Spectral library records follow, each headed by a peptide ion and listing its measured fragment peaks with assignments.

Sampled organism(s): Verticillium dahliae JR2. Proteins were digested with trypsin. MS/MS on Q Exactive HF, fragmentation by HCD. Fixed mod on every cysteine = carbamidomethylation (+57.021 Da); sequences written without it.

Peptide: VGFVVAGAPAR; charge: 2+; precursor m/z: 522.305
73.0844, 1;
84.0451, 2;
84.0817, 6;
86.0970, 21;
89.0719, 1;
91.0579, 2;
101.0720, 1;
102.0558, 1;
112.0872, 1 R-NH3 immonium;
115.0871, 1;
120.0734, 2;
120.0812, 88 F immonium;
120.0912, 2;
129.1026, 8 a2;
130.0867, 7;
136.0766, 6;
144.9634, 2;
147.1132, 5;
149.0455, 3;
157.0975, 6 b2;
167.0555, 8;
169.0533, 5;
169.0970, 2 int AP;
169.1332, 2;
171.1129, 5 int VA;
171.1493, 12 int VV-CO;
173.1293, 2;
175.1196, 14 y1;
177.1029, 5 int GF-CO;
183.1131, 2;
185.0927, 2;
185.1651, 5;
197.1290, 1;
199.1443, 12 int VV;
199.1805, 2;
200.1039, 5 int AGA;
205.0977, 5 int GF;
210.0248, 1;
211.1458, 2;
213.1601, 2;
215.1409, 1;
219.1492, 19 int FV-CO;
223.1787, 1;
226.1164, 1;
227.1756, 1;
228.1350, 2 int VAG;
247.1437, 8 int FV;
256.1655, 2;
259.1439, 15;
270.1783, 1;
271.1737, 1;
276.1696, 2 a3;
283.1769, 2;
296.9598, 6;
299.0621, 7;
300.0637, 11;
301.0605, 14;
301.1909, 2;
304.1659, 72 b3;
311.1757, 1;
321.1898, 1 y7²⁺;
326.1824, 19 y3-NH3;
330.1840, 2;
343.2104, 9 y3;
345.9782, 2;
346.9764, 5;
347.2117, 1;
347.9753, 2;
358.2133, 8;
360.0247, 1;
362.0257, 2;
375.1942, 2;
375.2446, 18;
386.9635, 1;
400.1938, 1;
403.2332, 19 b4;
414.2462, 5 y4;
418.0353, 6;
429.2481, 2;
446.2772, 2;
447.2596, 2;
457.2792, 2;
471.2678, 55 y5;
474.2744, 3;
502.2955, 1;
539.7300, 2;
542.3057, 92 y6;
585.3353, 2;
604.3097, 1;
619.3027, 2;
641.3743, 100 y7;
641.4720, 1;
641.5009, 2;
658.3781, 2;
659.3820, 3;
717.3807, 2;
730.4157, 3;
740.4407, 25 y8;
887.5068, 1 y9;
944.5353, 10 y10
Reliability: very high

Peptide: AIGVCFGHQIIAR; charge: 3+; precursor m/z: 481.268
102.0550, 2;
110.0718, 16 H immonium;
120.0812, 26 F immonium;
129.1026, 51;
130.0868, 11;
133.0434, 32 C(cam) immonium;
136.0757, 14;
143.1181, 85;
147.1133, 16;
155.1184, 3;
157.0982, 5;
157.1337, 97 a2;
158.0932, 3 y1-NH3;
171.1116, 3;
173.1289, 4;
175.1191, 23 y1;
183.1493, 5;
185.1287, 24 b2;
195.0876, 3;
197.1272, 3;
199.1811, 20;
201.1239, 4;
203.1207, 4;
211.1438, 5;
211.1813, 9;
223.1604, 3;
226.1183, 4;
226.1552, 15;
227.1024, 3;
227.1753, 4;
240.1347, 4;
242.1504, 5 b3;
244.1377, 3;
244.1659, 100;
246.1559, 14 y2;
251.1500, 4;
256.2021, 77;
280.1117, 13;
284.1972, 17;
296.1605, 3;
305.3468, 3;
307.1435, 5;
317.1287, 16 int GVC;
359.1944, 7;
359.2390, 11 y3;
369.2245, 5 y6²⁺;
369.7310, 4;
397.7346, 4 y7²⁺;
408.1918, 12;
435.1868, 10;
448.2565, 3;
459.2619, 2;
466.2296, 3;
471.2713, 4 y8²⁺;
472.3233, 13 y4;
509.2479, 4;
515.2852, 10;
518.2986, 10;
542.2796, 3 b10²⁺;
542.7733, 15 y9-NH3²⁺;
551.2860, 38 y9²⁺;
600.3845, 32 y5;
604.3110, 13;
618.3671, 4;
619.3583, 3;
629.3315, 23 y11²⁺;
630.3458, 3;
647.3981, 2;
670.8561, 3;
678.3478, 38;
692.3672, 3;
715.3389, 16;
733.4147, 10;
734.4288, 31;
735.4141, 8;
737.4431, 22 y6;
791.4239, 12;
794.4631, 48 y7;
941.5317, 31 y8;
943.5114, 3;
1101.5603, 21 y9;
1358.3711, 4
Reliability: high

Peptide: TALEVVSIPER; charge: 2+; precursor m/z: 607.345
86.0972, 24 L/I immonium;
120.0814, 4;
122.3789, 2;
126.9091, 2;
145.0974, 29 a2;
157.1333, 4 int AL-CO;
171.1491, 2;
173.0924, 59 b2;
175.1193, 13 y1;
179.9635, 2;
183.1131, 3 int SI-H2O;
185.1292, 3 int AL;
201.1246, 3 int SI;
215.1393, 11 int LE-CO;
227.6151, 2;
229.1200, 4 int EV;
241.1561, 7;
243.1346, 38 int LE;
254.1505, 3;
268.1647, 2 b3-H2O;
286.1770, 24 b3;
305.3534, 4;
314.1709, 7 int ALE;
342.2033, 13 int LEV;
355.1994, 2;
383.1945, 4;
384.1878, 25 y3-NH3;
385.2439, 4;
387.2236, 4 a4;
397.2099, 7 b4-H2O;
401.2141, 45 y3;
413.2401, 3 int ALEV;
415.2186, 23 b4;
468.2791, 2;
469.2726, 3;
484.3096, 2;
486.2953, 3 a5;
496.2749, 3 b5-H2O;
514.2939, 23 b5;
601.3309, 70 y5;
700.4004, 100;
799.4681, 80 y7;
910.5005, 4 y8-H2O;
928.5145, 59 y8;
1041.5944, 25 y9;
1112.6244, 3 y10
Reliability: very high

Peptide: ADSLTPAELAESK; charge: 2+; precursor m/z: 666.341
93.8233, 3;
93.8301, 2;
102.2523, 1;
115.0880, 1;
120.0814, 2;
129.1025, 5 y1-H2O;
141.0658, 5;
141.1019, 2 int PA-CO;
147.1128, 5 y1;
155.0811, 1;
155.1175, 1;
159.0767, 6 a2;
169.0969, 6 int PA;
173.0921, 4 int AE-CO;
173.1290, 14 int SL-CO;
186.1234, 1;
187.0717, 18 b2;
187.1099, 1;
197.1279, 2 int LT-H2O;
201.0887, 1 int AE;
201.1236, 8 int SL;
203.0668, 2 int DS;
215.1389, 5 int LT;
216.1342, 2 y2-H2O;
222.8360, 1;
231.0967, 2;
234.1451, 11 y2;
243.0989, 1;
255.1080, 2;
256.0927, 21 b3-H2O;
270.1077, 2 int AES-H2O;
270.1444, 2 int TPA;
274.1038, 26 b3;
284.1601, 4 int SLT-H2O;
288.1180, 7 int AES;
298.1396, 19 int PAE;
302.1718, 10 int SLT;
305.3534, 2;
312.1177, 2;
315.0179, 1;
323.1694, 2;
324.1541, 1;
324.6025, 1;
330.1286, 2;
339.1306, 1;
341.1825, 16;
345.1776, 5 y3-H2O;
357.1378, 2;
359.0279, 6;
359.1922, 5 a4;
363.1880, 5 y3;
369.1774, 8 b4-H2O;
375.1509, 1;
381.1780, 2;
383.2319, 1 int LTPA;
387.1866, 4 b4;
397.2010, 1;
399.1885, 8 int TPAE;
407.1844, 1;
409.1732, 1;
411.2257, 10 int PAEL;
417.2010, 2 y4-NH3;
422.7262, 10 y8²⁺;
424.2194, 2;
425.2044, 2;
434.2256, 15 y4;
442.2266, 2;
443.2154, 2 int ELAE;
452.2151, 2;
454.2675, 2;
460.2368, 2;
464.2466, 2 y9-H2O²⁺;
470.2256, 9 b5-H2O;
473.2517, 2 y9²⁺;
482.2613, 8 int PAELA;
488.2374, 9 b5;
544.2531, 4;
547.3100, 11 y5;
583.3091, 2;
611.3026, 12 int PAELAE;
648.3319, 2;
662.3093, 1;
676.3508, 6 y6;
698.3392, 3;
747.3891, 9 y7;
774.4350, 2;
826.4288, 5 y8-H2O;
844.4423, 100 y8;
901.4628, 2;
927.4721, 2 y9-H2O;
945.4918, 31 y9;
990.4420, 2;
1058.5707, 5 y10;
1145.6019, 2 y11;
1344.4276, 2;
1344.7581, 1
Reliability: very high

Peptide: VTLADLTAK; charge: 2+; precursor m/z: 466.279
67.0130, 3;
69.0708, 3;
70.0660, 21;
72.0815, 100 V immonium;
72.0860, 3;
74.0611, 6 T immonium;
84.0452, 5;
84.0817, 15 K-NH3 immonium;
86.0971, 97 L/I immonium;
88.0405, 6 D immonium;
94.9483, 3;
101.0717, 4;
110.0720, 5;
116.0712, 11;
118.8145, 3;
120.0811, 27;
128.1072, 31;
129.1028, 21 y1-H2O;
130.0868, 11 y1-NH3;
136.0763, 16;
138.0912, 4;
143.1184, 22;
143.5671, 3;
147.1130, 20 y1;
155.1185, 5;
157.0975, 3;
157.1349, 3 int LA-CO;
159.0914, 3;
169.1343, 4;
171.1129, 4;
173.1288, 64 a2;
175.1189, 11;
183.1142, 19 b2-H2O;
185.1295, 9 int LA;
187.1443, 27 int TL-CO;
197.1295, 12 int TL-H2O;
201.1238, 45 b2;
215.1393, 6 int TL;
218.0607, 5;
218.1511, 18 y2;
219.1156, 3;
222.3313, 6;
231.1136, 4;
267.1190, 3;
296.1971, 6 b3-H2O;
300.1560, 24 int LAD;
305.3584, 4;
319.1983, 27 y3;
322.1884, 4;
363.0228, 3;
383.1917, 4;
385.2471, 4 b4;
401.2047, 12 int TLAD;
431.8776, 3;
432.2818, 20 y4;
454.2304, 3;
485.2658, 5;
496.2768, 4;
504.2379, 4;
514.2836, 5;
547.3091, 20 y5;
548.2872, 5;
613.3728, 4;
618.3491, 47 y6;
731.4325, 50 y7;
832.4773, 16 y8
Reliability: very high